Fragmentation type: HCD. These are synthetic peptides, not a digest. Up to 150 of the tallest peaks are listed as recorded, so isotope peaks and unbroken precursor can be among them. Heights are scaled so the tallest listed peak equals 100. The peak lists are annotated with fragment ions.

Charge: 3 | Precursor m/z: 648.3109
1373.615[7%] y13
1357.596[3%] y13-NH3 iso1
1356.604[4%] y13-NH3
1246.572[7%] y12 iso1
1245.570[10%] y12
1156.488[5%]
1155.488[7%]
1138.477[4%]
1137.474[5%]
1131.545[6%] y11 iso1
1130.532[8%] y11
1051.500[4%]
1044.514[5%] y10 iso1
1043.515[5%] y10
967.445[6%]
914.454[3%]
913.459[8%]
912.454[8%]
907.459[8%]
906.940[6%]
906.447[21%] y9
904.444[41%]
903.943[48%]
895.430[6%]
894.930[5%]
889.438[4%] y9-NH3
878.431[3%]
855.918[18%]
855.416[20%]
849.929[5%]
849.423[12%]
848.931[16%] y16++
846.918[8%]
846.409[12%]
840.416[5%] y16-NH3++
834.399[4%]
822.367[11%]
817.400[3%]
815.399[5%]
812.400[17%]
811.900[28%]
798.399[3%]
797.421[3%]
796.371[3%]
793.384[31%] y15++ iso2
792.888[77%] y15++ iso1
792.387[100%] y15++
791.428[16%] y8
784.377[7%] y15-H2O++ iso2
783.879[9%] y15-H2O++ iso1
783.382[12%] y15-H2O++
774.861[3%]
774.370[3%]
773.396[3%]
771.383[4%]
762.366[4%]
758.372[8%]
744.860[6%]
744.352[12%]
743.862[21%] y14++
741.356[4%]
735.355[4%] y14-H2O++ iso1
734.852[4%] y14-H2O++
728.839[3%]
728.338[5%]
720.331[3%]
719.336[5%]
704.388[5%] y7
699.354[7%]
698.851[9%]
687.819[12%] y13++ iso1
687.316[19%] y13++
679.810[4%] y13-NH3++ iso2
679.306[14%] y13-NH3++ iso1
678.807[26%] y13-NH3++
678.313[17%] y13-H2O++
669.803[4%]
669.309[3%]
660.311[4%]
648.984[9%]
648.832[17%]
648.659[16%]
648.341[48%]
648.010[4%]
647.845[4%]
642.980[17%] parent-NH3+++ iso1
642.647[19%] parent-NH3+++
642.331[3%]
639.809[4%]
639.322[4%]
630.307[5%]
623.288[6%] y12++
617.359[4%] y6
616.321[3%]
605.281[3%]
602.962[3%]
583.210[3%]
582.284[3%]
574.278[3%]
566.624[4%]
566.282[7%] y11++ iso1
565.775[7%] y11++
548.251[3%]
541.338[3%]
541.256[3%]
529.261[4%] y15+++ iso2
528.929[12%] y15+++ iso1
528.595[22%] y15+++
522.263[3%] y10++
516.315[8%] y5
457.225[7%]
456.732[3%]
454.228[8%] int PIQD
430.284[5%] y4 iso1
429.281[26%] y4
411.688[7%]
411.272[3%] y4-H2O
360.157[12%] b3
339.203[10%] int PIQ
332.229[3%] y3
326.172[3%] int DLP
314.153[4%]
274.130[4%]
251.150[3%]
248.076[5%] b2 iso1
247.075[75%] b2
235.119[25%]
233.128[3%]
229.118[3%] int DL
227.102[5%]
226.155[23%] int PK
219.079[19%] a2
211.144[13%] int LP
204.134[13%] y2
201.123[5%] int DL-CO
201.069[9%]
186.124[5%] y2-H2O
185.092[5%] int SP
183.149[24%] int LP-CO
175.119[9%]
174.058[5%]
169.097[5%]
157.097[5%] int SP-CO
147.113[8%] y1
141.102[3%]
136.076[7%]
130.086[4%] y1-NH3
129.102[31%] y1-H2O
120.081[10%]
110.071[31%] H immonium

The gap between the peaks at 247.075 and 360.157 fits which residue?
For a gap of 113.082, the match is leucine or isoleucine (L/I), with residue mass 113.084.

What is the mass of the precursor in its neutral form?
In daltons, 1941.911, from (m/z − 1.00728) × 3.

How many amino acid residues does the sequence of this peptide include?
The peptide is 18 residues long.

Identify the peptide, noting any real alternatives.
MDLPIQDSHDSSTSPKGK
Match probability: 99%